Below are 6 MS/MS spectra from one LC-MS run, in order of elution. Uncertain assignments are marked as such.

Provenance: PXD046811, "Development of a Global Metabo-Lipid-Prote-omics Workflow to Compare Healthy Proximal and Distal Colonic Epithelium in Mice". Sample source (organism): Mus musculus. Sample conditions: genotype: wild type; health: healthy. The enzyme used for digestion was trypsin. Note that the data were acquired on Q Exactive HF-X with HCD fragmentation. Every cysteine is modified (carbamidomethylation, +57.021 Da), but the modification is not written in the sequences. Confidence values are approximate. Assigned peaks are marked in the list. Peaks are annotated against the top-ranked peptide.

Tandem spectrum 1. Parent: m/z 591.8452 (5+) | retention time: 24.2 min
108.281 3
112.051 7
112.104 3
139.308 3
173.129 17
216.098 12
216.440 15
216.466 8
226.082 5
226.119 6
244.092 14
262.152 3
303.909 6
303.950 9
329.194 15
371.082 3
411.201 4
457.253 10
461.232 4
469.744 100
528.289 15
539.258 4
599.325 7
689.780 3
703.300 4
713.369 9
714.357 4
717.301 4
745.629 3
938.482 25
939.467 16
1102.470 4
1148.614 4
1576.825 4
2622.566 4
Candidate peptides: no peptide assigned
Neutral mass: 2954.190 Da
A peptide near this m/z would explain some peaks: NEPQNAAGAPGR (2+), giving 244.092 b2, 329.194 y3, 457.253 y5, 528.289 y6, 599.325 y7, 713.369 y8, 938.482 y10

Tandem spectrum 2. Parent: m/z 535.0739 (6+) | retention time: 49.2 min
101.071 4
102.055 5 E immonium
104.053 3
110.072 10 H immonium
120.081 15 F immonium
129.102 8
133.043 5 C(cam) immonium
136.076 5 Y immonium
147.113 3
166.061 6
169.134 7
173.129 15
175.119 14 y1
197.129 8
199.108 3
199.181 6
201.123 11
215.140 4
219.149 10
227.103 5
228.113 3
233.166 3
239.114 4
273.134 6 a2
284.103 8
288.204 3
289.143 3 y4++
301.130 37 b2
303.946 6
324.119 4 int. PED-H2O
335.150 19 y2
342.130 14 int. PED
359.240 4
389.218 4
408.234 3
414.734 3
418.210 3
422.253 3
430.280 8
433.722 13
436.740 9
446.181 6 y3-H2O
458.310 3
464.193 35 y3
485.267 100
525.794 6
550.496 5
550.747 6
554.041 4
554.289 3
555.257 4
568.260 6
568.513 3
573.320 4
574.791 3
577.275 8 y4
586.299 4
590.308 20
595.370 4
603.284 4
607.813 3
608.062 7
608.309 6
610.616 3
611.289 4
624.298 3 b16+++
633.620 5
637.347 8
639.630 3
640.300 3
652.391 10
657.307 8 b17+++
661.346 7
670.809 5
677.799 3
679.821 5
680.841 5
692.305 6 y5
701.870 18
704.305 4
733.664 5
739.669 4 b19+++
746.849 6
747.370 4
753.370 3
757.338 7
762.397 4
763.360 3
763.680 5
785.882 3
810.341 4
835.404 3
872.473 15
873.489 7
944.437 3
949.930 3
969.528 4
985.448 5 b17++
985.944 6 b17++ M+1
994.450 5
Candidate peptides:
#1 YHPTKENGGDRETFTHVCSAPEDIECR (90%)
Neutral mass: 3204.400 Da; Order not shown by the fragments: Y1-H2, P3-H16, C18-S19, A20-E22

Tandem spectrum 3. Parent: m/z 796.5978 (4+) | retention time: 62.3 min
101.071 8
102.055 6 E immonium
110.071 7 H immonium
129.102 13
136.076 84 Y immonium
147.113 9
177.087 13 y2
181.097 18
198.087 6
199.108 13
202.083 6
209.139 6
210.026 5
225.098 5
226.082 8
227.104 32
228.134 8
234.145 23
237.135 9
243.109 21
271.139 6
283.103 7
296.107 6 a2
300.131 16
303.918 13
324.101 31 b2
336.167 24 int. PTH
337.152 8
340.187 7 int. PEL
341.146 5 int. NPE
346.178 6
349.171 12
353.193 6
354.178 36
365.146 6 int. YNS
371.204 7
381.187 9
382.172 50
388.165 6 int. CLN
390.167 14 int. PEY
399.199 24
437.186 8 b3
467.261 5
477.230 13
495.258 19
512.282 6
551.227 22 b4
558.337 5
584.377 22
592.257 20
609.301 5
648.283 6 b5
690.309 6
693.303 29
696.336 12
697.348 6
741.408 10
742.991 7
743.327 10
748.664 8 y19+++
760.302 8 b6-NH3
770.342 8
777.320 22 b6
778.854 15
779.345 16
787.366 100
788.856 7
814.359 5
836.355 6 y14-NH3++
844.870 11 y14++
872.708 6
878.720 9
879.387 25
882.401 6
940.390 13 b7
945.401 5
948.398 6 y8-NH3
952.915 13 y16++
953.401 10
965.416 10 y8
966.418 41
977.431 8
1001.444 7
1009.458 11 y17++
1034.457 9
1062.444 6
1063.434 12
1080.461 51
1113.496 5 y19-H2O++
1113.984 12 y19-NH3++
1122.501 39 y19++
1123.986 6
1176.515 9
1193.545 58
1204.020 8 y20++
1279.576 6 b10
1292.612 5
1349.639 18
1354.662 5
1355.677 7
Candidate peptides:
#1 YCLNPEYPELSEPTHNHHPHNYYNSA (90%)
Neutral mass: 3182.362 Da; Order not shown by the fragments: Y1-C2, P8-E9, S11-E12, P13-H18, P19-N24, S25-A26

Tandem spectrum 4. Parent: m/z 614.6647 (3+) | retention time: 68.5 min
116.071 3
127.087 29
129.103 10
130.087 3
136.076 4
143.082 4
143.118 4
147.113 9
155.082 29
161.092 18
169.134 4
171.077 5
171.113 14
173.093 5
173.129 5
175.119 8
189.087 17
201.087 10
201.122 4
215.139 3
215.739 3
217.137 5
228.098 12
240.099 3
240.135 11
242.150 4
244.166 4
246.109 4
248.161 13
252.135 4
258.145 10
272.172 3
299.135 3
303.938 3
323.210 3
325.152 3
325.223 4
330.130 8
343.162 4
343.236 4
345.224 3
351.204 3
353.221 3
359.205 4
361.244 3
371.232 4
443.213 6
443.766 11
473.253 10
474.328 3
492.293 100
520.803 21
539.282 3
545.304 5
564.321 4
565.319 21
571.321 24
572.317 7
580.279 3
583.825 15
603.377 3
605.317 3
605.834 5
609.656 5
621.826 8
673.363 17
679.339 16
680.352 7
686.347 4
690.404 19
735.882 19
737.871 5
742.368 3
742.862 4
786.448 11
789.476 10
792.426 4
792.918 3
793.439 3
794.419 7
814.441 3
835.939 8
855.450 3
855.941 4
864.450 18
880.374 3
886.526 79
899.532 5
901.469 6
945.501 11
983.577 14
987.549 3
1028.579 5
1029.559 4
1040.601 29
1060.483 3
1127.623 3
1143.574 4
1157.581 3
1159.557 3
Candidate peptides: unassigned
Neutral mass: 1840.972 Da

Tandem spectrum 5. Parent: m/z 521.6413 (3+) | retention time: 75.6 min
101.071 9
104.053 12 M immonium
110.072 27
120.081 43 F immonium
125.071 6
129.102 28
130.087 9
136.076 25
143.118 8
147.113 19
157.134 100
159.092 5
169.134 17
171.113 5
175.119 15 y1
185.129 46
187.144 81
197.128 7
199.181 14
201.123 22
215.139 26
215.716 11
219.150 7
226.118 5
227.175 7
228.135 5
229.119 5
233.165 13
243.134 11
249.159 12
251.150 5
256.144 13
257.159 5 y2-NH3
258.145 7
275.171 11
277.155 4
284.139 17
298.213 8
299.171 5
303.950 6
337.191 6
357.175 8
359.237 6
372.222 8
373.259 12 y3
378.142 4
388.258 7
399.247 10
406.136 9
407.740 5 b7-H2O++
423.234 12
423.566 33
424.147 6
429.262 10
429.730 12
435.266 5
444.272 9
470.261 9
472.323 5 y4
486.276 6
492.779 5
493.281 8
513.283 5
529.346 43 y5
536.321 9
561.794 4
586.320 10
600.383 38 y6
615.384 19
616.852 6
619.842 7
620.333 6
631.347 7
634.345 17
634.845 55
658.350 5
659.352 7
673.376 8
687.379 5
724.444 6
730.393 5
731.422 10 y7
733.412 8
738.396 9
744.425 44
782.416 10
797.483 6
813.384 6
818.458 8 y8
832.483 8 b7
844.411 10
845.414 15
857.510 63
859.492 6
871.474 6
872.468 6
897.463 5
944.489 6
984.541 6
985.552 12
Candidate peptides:
#1 KLKEVFSMAGVVVR (90%)
Neutral mass: 1561.902 Da; Order not shown by the fragments: K1-F6

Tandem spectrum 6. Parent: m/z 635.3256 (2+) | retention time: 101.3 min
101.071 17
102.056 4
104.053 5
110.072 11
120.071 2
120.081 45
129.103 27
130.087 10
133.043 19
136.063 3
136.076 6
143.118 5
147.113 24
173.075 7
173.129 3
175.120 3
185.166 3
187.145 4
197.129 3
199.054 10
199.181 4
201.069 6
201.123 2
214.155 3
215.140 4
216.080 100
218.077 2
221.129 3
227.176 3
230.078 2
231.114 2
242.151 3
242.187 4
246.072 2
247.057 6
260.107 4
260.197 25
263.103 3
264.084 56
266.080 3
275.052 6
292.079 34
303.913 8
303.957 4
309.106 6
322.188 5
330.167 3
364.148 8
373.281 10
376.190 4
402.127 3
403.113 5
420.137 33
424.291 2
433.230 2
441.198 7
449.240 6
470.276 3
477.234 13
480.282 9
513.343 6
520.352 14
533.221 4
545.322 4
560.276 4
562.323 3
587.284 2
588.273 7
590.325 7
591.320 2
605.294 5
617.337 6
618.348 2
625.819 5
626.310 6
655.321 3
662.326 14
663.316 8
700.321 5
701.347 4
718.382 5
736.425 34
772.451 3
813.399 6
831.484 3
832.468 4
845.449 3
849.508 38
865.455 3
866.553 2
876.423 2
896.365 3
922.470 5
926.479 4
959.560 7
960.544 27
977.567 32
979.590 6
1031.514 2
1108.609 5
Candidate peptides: no confident match
Neutral mass: 1268.637 Da